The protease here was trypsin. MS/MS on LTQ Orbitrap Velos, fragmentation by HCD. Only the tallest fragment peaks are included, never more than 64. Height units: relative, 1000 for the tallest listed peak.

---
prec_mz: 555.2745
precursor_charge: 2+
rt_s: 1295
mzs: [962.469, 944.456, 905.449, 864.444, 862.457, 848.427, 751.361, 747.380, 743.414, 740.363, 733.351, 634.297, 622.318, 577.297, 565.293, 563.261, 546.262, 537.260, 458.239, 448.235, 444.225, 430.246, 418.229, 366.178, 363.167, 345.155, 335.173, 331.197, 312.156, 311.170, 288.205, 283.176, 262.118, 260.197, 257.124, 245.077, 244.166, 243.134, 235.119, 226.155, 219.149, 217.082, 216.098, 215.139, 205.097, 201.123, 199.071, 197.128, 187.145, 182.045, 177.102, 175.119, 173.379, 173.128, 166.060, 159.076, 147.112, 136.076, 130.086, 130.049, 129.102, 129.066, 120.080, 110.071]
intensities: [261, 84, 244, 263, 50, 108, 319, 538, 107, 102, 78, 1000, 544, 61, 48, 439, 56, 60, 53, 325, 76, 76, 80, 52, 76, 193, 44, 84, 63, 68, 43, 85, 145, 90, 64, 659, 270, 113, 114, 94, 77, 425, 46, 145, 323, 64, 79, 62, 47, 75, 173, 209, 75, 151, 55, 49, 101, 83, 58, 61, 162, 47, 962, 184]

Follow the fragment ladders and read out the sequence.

The 2+ precursor ion, m/z 555.2745, has neutral mass 1108.534 Da.

Starting from water plus a proton (19.018), the y series reads from the C-terminus:
y1 175.119: +156.101 = R
y2 288.205: +113.086 = L/I
y3 448.235: +160.030 = C(+57.02)
y4 563.261: +115.026 = D
y5 634.297: +71.036 = A
y6 747.380: +113.083 = L/I
y7 848.427: +101.047 = T
y8 905.449: +57.022 = G
y9 962.469: +57.020 = G
Subtracting the last y ion from MH+: 147.07 = F

For the b series, read from the N-terminus and start from a proton (1.007):
b2 205.097: +204.090 = a gap that fits F + G (order open)
b3 262.118: +57.021 = G
b4 363.167: +101.049 = T

This spectrum was matched to FGGTLADC(+57.02)IR, which has a computed mass of 1108.534 Da. Caveat: nothing in these steps tells L from I.

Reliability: 0.99
Peak identities: 120.080: immonium F, 159.076: GT internal, 175.119: y1, 177.102: a2, 187.145: TL-CO internal, 197.128: TL-H2O internal, 205.097: b2, 215.139: TL internal, 216.098: GGT internal, 262.118: b3, 288.205: y2, 335.173: a4, 345.155: b4-H2O, 363.167: b4, 444.225: y8-H2O²⁺, 448.235: y3, 458.239: b5-H2O, 546.262: prec-H2O²⁺, 563.261: y4, 634.297: y5, 747.380: y6, 848.427: y7, 905.449: y8, 944.456: y9-H2O, 962.469: y9